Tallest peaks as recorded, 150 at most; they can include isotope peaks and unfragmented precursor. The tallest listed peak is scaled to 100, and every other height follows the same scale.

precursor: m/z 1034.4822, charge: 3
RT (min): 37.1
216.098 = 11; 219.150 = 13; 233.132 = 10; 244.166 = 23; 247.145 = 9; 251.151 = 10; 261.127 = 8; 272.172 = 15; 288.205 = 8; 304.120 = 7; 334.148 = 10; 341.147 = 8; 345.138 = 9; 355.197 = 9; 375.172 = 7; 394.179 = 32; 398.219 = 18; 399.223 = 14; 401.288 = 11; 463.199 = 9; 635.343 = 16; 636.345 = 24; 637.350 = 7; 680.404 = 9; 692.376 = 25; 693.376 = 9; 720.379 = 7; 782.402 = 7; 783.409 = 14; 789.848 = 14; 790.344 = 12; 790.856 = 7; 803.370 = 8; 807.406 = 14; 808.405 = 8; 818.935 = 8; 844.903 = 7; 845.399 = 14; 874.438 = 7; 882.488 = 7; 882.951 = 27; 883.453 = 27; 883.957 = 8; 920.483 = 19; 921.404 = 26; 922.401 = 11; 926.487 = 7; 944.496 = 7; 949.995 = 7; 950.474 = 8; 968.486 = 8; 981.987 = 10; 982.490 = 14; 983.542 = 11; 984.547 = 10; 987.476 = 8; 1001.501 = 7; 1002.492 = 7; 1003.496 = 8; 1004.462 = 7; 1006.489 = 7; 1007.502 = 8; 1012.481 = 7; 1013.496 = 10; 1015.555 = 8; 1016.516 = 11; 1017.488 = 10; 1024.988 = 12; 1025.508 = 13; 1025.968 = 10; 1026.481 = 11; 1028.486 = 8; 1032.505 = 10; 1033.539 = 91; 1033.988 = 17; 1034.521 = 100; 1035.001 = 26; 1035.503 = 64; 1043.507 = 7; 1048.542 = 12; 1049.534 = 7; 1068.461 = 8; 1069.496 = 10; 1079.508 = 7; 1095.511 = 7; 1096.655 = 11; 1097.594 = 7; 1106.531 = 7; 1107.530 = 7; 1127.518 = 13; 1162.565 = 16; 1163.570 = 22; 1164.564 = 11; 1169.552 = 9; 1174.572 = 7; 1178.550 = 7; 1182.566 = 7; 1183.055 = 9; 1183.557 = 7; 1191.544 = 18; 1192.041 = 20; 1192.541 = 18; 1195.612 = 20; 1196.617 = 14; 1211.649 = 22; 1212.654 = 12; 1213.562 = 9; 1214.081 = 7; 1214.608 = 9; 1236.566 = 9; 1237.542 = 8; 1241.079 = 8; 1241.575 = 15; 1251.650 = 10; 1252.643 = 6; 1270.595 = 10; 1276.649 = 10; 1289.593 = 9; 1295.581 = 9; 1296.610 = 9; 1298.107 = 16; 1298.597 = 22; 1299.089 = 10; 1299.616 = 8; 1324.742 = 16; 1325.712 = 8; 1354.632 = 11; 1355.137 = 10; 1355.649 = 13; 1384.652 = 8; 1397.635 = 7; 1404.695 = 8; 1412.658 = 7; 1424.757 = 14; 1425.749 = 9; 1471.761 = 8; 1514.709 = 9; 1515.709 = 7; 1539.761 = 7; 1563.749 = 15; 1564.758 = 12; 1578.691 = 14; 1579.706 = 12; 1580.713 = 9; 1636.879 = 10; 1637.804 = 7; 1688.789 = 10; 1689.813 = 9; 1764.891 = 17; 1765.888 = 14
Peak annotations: 219.150 = a2; 247.145 = b2; 272.172 = y2; 341.147 = int PQD; 345.138 = int QDT; 375.172 = int M(+15.99)IN; 394.179 = b3; 635.343 = y5; 692.376 = y6; 693.376 = y6 iso1; 720.379 = b6; 807.406 = y7; 808.405 = y7 iso1; 874.438 = y15-NH3 2+; 882.951 = y15 2+; 883.453 = y15 2+ iso1; 883.957 = y15 2+ iso2; 920.483 = y8; 1003.496 = y17-NH3 2+; 1028.486 = precursor-H2O 3+; 1048.542 = y9; 1069.496 = y18 2+; 1191.544 = y20 2+; 1192.041 = y20 2+ iso1; 1192.541 = y20 2+ iso2; 1195.612 = y10; 1196.617 = y10 iso1; 1241.079 = y21 2+; 1241.575 = y21 2+ iso1; 1289.593 = y22-NH3 2+; 1298.107 = y22 2+; 1298.597 = y22 2+ iso1; 1299.089 = y22 2+ iso2; 1354.632 = y23 2+; 1355.137 = y23 2+ iso1; 1355.649 = y23 2+ iso2; 1424.757 = y12; 1425.749 = y12 iso1; 1539.761 = y13; 1764.891 = y15; 1765.888 = y15 iso1
Proposed peptide: FVM(+15.99)INVEDDEEPQDTKFQIDGSYIPR
Conf.: high
Molecular formula: C136H205N33O48S
Calculated mass: 3100.4335 Da
Mass error: -2.8 ppm
Explained intensity: 30%
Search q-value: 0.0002

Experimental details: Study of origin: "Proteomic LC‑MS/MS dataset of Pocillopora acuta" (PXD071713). Organism of origin: Pocillopora acuta. Pools of 10 larvae extracted with TFA and neutralised with Tris, reduced (TCEP), alkylated (chloroacetamide), trypsin-digested and C18-desalted. NanoLC on CSH C18 with a 45 min gradient, Q Exactive HF, positive ESI, Top20 DDA. Sample details: material: whole larvae (pool of 10); time: stage 4 settler. For digestion, trypsin was used. Which instrument and fragmentation? Q Exactive HF and HCD.